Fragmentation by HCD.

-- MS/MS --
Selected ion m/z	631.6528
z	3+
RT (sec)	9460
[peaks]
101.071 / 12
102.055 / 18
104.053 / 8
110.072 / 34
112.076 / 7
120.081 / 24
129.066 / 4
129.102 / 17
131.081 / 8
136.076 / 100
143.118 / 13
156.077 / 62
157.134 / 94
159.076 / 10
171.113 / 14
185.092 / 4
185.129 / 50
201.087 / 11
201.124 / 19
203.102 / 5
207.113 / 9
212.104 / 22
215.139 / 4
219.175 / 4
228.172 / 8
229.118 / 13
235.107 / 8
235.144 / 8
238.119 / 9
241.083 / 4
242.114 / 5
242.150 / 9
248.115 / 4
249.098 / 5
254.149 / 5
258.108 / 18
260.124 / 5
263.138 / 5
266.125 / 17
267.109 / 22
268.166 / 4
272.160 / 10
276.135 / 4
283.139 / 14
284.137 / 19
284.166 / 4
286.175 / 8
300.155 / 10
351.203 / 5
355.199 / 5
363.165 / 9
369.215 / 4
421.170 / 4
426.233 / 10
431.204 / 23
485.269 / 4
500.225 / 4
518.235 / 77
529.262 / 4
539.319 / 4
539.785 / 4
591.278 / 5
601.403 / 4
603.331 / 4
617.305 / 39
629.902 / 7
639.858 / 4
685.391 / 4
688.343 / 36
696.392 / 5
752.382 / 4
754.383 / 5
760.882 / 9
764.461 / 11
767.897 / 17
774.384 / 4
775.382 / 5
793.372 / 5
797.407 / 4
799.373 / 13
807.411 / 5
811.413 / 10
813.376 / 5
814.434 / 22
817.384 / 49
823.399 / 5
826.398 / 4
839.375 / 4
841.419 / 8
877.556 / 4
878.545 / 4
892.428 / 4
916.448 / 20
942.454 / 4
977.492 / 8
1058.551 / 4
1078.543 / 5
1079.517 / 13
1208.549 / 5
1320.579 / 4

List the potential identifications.
#1 AITTGLQEYVEAVSFQH - near certain

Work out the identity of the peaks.
imm. Y = 136.08, a2+ = 157.13, y4+ = 518.24, y1+ = 156.08, b2+ = 185.13, y7+ = 817.38, y5+ = 617.31, y6+ = 688.34, imm. H = 110.07, imm. F = 120.08, y3+ = 431.20, b8+ = 814.43, y2-NH3+ = 267.11, y8+ = 916.45, int. VE-CO = 201.12, y2+ = 284.14, imm. E = 102.06, int. QE = 258.11, y2-H2O+ = 266.13, int. GL = 171.11, y9+ = 1079.52, int. VE = 229.12, int. GL-CO = 143.12, y7-H2O+ = 799.37, imm. Q = 101.07, int. EA = 201.09, int. TG = 159.08, b5-H2O+ = 426.23, y5-H2O++ = 300.16, int. TGL = 272.16, int. SF-CO = 207.11, int. LQ = 242.15, int. SFQ = 363.17, int. TG-CO = 131.08, b3+ = 286.18, int. YV-CO = 235.14, int. SF = 235.11, b9+ = 977.49, int. YV = 263.14, y10+ = 1208.55, int. TTG = 260.12, int. TGL-H2O = 254.15, int. TTG-H2O = 242.11, int. TT = 203.10, int. IT = 215.14, b3-H2O+ = 268.17, b7+ = 685.39, int. TT-H2O = 185.09, b8-NH3+ = 797.41, b4-H2O+ = 369.22, int. FQ = 276.14, y4-H2O+ = 500.23, b6-H2O+ = 539.32, b10-H2O+ = 1058.55, int. QEY = 421.17

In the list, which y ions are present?
y1, y2, y3, y4, y5, y6, y7, y8, y9 and y10.

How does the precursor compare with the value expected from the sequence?
m/z (calc) = 631.6511; error = +2.6 ppm.